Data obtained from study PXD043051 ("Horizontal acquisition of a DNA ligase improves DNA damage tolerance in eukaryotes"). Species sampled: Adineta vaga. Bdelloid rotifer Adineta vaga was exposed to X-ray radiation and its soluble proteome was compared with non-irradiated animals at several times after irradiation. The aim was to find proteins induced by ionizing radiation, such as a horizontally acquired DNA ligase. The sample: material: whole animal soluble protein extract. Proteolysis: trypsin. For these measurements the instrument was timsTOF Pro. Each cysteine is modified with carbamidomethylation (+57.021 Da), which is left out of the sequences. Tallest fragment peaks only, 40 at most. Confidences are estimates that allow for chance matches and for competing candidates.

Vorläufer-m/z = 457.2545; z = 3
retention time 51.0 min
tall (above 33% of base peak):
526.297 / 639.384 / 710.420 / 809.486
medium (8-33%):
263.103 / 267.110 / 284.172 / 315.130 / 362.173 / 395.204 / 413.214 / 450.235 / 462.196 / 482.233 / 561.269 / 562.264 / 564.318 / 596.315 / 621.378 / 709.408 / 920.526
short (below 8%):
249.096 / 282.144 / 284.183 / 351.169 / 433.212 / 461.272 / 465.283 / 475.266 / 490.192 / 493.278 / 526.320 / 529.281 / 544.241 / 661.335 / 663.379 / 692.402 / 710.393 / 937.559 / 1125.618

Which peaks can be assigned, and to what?
- 284.172: y2
- 413.214: y3
- 526.297: y4
- 639.384: y5
- 710.420: y6
- 809.486: y7
- 937.559: y8
- 362.173: b3
- 433.212: b4
- 561.269: b5
- 395.204: y3-H2O
- 621.378: y5-H2O
- 692.402: y6-H2O
- 920.526: y8-NH3
- 544.241: b5-NH3
- 249.096: internal-EH-H2O
- 263.103: internal-FD
- 267.110: internal-EH
- 315.130: internal-DAQ
- 462.196: internal-FDAQ
- 493.278: internal-IIEH

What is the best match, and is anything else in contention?
VFDAQVAIIEHK (99%)

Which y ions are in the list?
y2, y3, y4, y5, y6, y7 and y8.

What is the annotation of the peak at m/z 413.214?
The ion at m/z 413.214 is y3, corresponding to the last 3 residues (EHK), charge 1+.